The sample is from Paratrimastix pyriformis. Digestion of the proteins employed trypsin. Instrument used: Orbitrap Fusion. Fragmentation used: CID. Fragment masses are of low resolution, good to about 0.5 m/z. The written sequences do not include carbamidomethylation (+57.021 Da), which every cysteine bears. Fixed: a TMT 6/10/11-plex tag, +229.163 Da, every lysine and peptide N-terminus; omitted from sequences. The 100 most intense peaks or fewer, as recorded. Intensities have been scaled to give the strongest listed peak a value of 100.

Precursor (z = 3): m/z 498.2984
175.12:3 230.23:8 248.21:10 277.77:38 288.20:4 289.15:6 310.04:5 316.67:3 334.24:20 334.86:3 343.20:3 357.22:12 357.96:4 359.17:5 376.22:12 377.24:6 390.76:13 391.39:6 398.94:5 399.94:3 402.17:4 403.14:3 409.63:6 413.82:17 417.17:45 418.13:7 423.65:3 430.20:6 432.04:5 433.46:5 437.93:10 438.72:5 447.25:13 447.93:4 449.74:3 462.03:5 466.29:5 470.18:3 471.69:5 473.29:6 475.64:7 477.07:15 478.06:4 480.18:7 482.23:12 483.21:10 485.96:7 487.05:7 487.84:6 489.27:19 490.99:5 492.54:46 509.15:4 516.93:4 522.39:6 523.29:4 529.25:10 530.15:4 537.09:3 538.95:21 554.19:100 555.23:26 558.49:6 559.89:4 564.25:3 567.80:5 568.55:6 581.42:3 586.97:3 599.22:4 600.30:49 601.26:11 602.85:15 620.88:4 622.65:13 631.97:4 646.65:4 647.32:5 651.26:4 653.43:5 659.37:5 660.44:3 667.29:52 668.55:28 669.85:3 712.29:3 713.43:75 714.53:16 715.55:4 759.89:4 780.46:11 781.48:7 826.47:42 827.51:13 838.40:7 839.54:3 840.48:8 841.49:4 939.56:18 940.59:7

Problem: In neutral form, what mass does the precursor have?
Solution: Take the m/z, subtract 1.00728, multiply what remains by 3, and you get 1491.873 Da.

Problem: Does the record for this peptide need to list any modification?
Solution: None.

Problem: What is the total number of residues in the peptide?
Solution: Residue count: 11.

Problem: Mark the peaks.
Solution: 175.12: y(1) | 277.77: y(4)²⁺ | 289.15: y(2) | 334.24: y(5)²⁺ | 357.22: b(5)²⁺ | 359.17: b(1) | 390.76: y(6)²⁺ | 402.17: a(2) | 413.82: b(6)²⁺ | 417.17: y(3) | 418.13: y(3) 13C | 430.20: b(2) | 447.25: y(7)²⁺ | 492.54: precursor-H2O³⁺ | 529.25: b(3) | 530.15: b(3) 13C | 538.95: b(8)²⁺ | 554.19: y(4) | 555.23: y(4) 13C | 567.80: y(10)²⁺ | 600.30: b(4) | 601.26: b(4) 13C | 602.85: b(9)²⁺ | 667.29: y(5) | 713.43: b(5) | 714.53: b(5) 13C | 780.46: y(6) | 781.48: y(6) 13C | 826.47: b(6) | 827.51: b(6) 13C | 939.56: b(7) | 940.59: b(7) 13C

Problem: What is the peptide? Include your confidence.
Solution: EAVALLLHQNR (0.99)

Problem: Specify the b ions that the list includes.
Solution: b1, b2, b3, b4, b5, b6, b7, b8 and b9.

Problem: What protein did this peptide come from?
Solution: Methyltransferase FkbM domain-containing protein (PAPYR_5909, A0ABQ8ULJ6), residues 1844 to 1854.

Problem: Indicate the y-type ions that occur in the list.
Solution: y1, y2, y3, y4, y5, y6, y7 and y10.

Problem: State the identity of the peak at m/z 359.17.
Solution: Ion: b(1). m/z: 359.17. Corresponds to the first residue (E), charge 1+.